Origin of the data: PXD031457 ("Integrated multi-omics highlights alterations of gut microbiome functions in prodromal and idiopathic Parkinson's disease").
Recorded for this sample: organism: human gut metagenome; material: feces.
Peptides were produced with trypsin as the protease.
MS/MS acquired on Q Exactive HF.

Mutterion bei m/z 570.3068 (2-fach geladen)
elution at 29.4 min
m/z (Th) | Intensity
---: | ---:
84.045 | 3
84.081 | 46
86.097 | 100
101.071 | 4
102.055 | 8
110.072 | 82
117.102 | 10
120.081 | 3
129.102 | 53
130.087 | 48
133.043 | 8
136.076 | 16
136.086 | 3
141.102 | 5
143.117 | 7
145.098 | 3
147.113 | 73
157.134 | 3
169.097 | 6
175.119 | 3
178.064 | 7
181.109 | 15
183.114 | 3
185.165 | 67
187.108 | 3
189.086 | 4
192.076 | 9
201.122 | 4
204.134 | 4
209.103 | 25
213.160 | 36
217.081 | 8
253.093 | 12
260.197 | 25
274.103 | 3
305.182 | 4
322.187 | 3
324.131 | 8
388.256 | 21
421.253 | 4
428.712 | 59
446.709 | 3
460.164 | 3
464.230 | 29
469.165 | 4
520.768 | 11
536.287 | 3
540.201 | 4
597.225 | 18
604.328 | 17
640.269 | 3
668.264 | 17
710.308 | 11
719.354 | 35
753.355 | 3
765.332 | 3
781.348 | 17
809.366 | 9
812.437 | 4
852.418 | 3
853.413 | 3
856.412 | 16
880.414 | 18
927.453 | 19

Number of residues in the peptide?
11 amino acid residues.

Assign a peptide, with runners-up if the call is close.
VLAHDTDGALK [near certain]

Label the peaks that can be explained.
147.113	y1
260.197	y2
388.256	y4
604.328	y6
719.354	y7
856.412	y8
428.712	y8 2+
927.453	y9
464.230	y9 2+
520.768	y10 2+
213.160	b2
421.253	b4
536.287	b5
880.414	b9
129.102	y1-H2O
130.087	y1-NH3
185.165	a2
852.418	a9
181.109	internal-AH-CO
189.086	internal-DT-CO
209.103	internal-AH
217.081	internal-DT
253.093	internal-HD
274.103	internal-TDG
322.187	internal-LAH
324.131	internal-AHD
469.165	internal-HDTD
84.081	imm(K-NH3)
86.097	imm(L/I)
110.072	imm(H)

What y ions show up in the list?
y1, y2, y4, y6, y7, y8, y9 and y10.